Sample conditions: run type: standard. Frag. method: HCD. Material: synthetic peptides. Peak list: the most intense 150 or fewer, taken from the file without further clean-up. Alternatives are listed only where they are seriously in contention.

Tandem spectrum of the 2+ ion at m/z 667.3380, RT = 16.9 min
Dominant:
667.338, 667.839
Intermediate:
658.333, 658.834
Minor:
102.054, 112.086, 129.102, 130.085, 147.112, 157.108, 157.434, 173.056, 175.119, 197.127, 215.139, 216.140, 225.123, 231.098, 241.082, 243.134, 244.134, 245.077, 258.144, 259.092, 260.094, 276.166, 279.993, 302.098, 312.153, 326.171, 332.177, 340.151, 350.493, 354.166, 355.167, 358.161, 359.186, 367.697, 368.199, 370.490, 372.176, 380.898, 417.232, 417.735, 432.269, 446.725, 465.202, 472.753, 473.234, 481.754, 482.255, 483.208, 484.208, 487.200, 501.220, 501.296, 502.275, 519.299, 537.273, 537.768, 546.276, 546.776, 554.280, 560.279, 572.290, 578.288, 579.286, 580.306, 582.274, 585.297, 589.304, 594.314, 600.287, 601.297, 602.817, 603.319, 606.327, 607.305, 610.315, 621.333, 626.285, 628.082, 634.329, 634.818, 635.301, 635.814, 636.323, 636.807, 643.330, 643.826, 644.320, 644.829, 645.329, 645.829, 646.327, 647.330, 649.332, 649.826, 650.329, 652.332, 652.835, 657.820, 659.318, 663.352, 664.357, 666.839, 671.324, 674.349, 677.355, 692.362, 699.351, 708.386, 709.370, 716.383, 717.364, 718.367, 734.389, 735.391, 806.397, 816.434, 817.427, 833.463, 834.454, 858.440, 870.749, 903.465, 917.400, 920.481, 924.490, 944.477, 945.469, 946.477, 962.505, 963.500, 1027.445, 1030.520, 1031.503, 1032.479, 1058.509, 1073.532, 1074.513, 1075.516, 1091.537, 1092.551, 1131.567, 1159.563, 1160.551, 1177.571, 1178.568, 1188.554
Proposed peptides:
#1 ELEEVAGSSRTR - 0.99
PTMs: none
Chemical formula: C53H92N18O22
Intensity explained: 90%
Measured neutral mass: 1332.661 Da
Labelled peaks:
m/z 175.12: y1
m/z 276.17: y2
m/z 432.27: y3
m/z 519.30: y4
m/z 606.33: y5
m/z 663.35: y6
m/z 332.18: y6^2
m/z 734.39: y7
m/z 367.70: y7^2
m/z 833.46: y8
m/z 417.23: y8^2
m/z 962.51: y9
m/z 481.75: y9^2
m/z 1091.54: y10
m/z 546.28: y10^2
m/z 602.82: y11^2
m/z 243.13: b2
m/z 372.18: b3
m/z 501.22: b4
m/z 600.29: b5
m/z 671.32: b6
m/z 1058.51: b10
m/z 1159.56: b11
m/z 157.11: y1-18
m/z 502.28: y4-17
m/z 589.30: y5-17
m/z 646.33: y6-17
m/z 716.38: y7-18
m/z 717.36: y7-17
m/z 359.19: y7-17^2
m/z 816.43: y8-17
m/z 945.47: y9-17
m/z 472.75: y9-18^2
m/z 473.23: y9-17^2
m/z 1073.53: y10-18
m/z 1074.51: y10-17
m/z 537.27: y10-18^2
m/z 537.77: y10-17^2
m/z 225.12: b2-18
m/z 354.17: b3-18
m/z 483.21: b4-18
m/z 582.27: b5-18
m/z 102.05: a1
m/z 215.14: a2
m/z 572.29: a5
m/z 643.33: a6
m/z 1030.52: a10
m/z 1131.57: a11
m/z 658.33: precursor-18^2
m/z 667.34: precursor^2
m/z 231.10: int. EE-28
m/z 241.08: int. EE-18
m/z 259.09: int. EE
m/z 340.15: int. EEV-18
m/z 358.16: int. EEV
m/z 112.09: imm. R-17
m/z 216.14: a2 isotope
m/z 260.09: int. EE isotope
m/z 355.17: b3-18 isotope
m/z 368.20: y7^2 isotope
m/z 417.74: y8^2 isotope
m/z 482.26: y9^2 isotope
m/z 484.21: b4-18 isotope
m/z 546.78: y10^2 isotope
m/z 603.32: y11^2 isotope
m/z 647.33: y6-17 isotope
m/z 658.83: precursor-18^2 isotope
m/z 664.36: y6 isotope
m/z 667.84: precursor^2 isotope
m/z 718.37: y7-17 isotope
m/z 735.39: y7 isotope
m/z 946.48: y9-17 isotope
m/z 963.50: y9 isotope
m/z 1075.52: y10-17 isotope